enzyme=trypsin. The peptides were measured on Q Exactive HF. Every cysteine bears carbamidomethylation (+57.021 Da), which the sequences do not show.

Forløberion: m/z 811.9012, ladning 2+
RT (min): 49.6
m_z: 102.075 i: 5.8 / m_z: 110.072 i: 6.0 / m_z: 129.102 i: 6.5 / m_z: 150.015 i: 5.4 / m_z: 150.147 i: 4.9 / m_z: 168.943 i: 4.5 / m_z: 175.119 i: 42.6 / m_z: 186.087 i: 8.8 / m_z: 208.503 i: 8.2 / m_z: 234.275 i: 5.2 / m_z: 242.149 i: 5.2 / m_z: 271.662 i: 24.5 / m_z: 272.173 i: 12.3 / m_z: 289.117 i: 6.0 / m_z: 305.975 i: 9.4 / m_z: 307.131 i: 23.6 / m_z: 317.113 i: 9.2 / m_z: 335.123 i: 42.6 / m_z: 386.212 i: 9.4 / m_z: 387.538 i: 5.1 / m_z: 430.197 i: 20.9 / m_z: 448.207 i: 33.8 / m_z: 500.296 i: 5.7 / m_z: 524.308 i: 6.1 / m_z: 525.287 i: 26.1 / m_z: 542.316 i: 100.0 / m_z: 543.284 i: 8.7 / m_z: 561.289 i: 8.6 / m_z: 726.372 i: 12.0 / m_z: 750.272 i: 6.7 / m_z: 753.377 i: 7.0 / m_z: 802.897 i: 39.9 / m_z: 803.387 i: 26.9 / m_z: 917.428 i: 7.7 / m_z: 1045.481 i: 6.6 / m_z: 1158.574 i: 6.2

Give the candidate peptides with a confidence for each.
1. (ac)-EYLLQYNDPNRR - very likely

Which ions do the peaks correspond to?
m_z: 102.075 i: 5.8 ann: unknown / m_z: 110.072 i: 6.0 ann: unknown / m_z: 129.102 i: 6.5 ann: unknown / m_z: 150.015 i: 5.4 ann: unknown / m_z: 150.147 i: 4.9 ann: unknown / m_z: 168.943 i: 4.5 ann: unknown / m_z: 175.119 i: 42.6 ann: y1 / m_z: 186.087 i: 8.8 ann: unknown / m_z: 208.503 i: 8.2 ann: unknown / m_z: 234.275 i: 5.2 ann: unknown / m_z: 242.149 i: 5.2 ann: int LQ / m_z: 271.662 i: 24.5 ann: unknown / m_z: 272.173 i: 12.3 ann: unknown / m_z: 289.117 i: 6.0 ann: unknown / m_z: 305.975 i: 9.4 ann: unknown / m_z: 307.131 i: 23.6 ann: a2 / m_z: 317.113 i: 9.2 ann: b2-H2O / m_z: 335.123 i: 42.6 ann: b2 / m_z: 386.212 i: 9.4 ann: unknown / m_z: 387.538 i: 5.1 ann: unknown / m_z: 430.197 i: 20.9 ann: b3-H2O / m_z: 448.207 i: 33.8 ann: b3 / m_z: 500.296 i: 5.7 ann: unknown / m_z: 524.308 i: 6.1 ann: y4-H2O / m_z: 525.287 i: 26.1 ann: y4-NH3 / m_z: 542.316 i: 100.0 ann: y4 / m_z: 543.284 i: 8.7 ann: b4-H2O / m_z: 561.289 i: 8.6 ann: b4 / m_z: 726.372 i: 12.0 ann: y11++ / m_z: 750.272 i: 6.7 ann: unknown / m_z: 753.377 i: 7.0 ann: y6-H2O / m_z: 802.897 i: 39.9 ann: precursor-H2O++ / m_z: 803.387 i: 26.9 ann: precursor-NH3++ / m_z: 917.428 i: 7.7 ann: y7-NH3 / m_z: 1045.481 i: 6.6 ann: y8-NH3 / m_z: 1158.574 i: 6.2 ann: y9-NH3

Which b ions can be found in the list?
b2, b3 and b4.

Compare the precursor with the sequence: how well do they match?
Error in ppm: +1.8 (calculated m/z 811.8997).